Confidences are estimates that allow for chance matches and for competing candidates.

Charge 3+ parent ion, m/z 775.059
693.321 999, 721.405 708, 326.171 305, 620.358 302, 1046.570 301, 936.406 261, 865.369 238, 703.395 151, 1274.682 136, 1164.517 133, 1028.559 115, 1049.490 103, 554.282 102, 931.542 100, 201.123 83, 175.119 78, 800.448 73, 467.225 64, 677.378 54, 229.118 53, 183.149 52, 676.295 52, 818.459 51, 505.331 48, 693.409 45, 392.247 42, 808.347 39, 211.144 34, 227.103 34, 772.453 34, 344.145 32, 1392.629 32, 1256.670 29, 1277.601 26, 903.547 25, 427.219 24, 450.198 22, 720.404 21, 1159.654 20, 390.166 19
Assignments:
175.119 y1 +R
467.225 y3 +YE
693.321 y5 +PE
808.347 y6 +D
865.369 y7 +G
936.406 y8 +A
1049.490 y9 +I
1164.517 y10 +D
1277.601 y11 +I
1392.629 y12 +D
392.247 b1 +[TMTpro]-S
505.331 b2 +L
620.358 b3 +D
721.405 b4 +T
818.459 b5 +P
931.542 b6 +L
1046.570 b7 +D
1159.654 b8 +I
1274.682 b9 +D
450.198 y3-17
676.295 y5-17
703.395 b4-18
800.448 b5-18
1028.559 b7-18
1256.670 b9-18
693.409 a4
903.547 a6
183.149 int PL-28
201.123 int LD-28
211.144 int PL
227.103 int PE
229.118 int LD
326.171 int PLD
344.145 int DID
390.166 int PEY
427.219 int LDTP
554.282 int PLDID
Peptide call: [TMTpro]-SLDTPLDIDIAGDPEYER [confident]
PTMs: a TMTpro tag on the N-terminus
Formula: C95[13C]7H160N22[15N]2O37
Calculated monoisotopic mass: 2322.1552 Da
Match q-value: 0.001
From protein: Protocadherin 1 (Pcdh1, A0A8I5XVV3)
Organism: Rattus norvegicus
Precursor neutral mass: 2322.155 Da
Cleavage: one end was not made by the enzyme

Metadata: The sample originates from Rattus norvegicus. The protease here was trypsin. Tandem mass spectra were obtained on Q Exactive HF.